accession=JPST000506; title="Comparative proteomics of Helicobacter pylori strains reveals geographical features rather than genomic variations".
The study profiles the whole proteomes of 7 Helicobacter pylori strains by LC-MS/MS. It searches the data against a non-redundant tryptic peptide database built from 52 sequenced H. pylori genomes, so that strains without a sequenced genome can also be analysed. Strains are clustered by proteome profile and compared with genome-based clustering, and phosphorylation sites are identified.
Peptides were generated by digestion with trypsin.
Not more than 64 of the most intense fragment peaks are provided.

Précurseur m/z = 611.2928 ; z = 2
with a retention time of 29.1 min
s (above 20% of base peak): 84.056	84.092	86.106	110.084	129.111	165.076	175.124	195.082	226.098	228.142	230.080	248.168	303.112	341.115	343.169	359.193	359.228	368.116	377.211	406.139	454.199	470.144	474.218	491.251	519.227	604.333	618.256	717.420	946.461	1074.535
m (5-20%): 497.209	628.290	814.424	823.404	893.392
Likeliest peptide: M(ox)QDNLINETK (prob. 0.90)
Modified residues: oxidation on M1 | Calculated monoisotopic mass: 1220.5707 Da | Mass error: +0.3 ppm | Explained intensity: 31% | Bond coverage: 5 of 9 | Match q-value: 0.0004 | Protein match: DNA gyrase subunit A (gyrA, A0A7K1P1S5) | Position in protein: 1-10 | Organism: Helicobacter pylori | Neutral mass: 1220.571 Da | Order taken from the database: Q2-N4, E8-K10
Ion assignments: 359.19 y(3)-H2O, 377.21 y(3), 474.22 y(4)-NH3, 491.25 y(4), 604.33 y(5), 618.26 b(5), 717.42 y(6), 814.42 y(7)-NH3, 1074.54 y(9)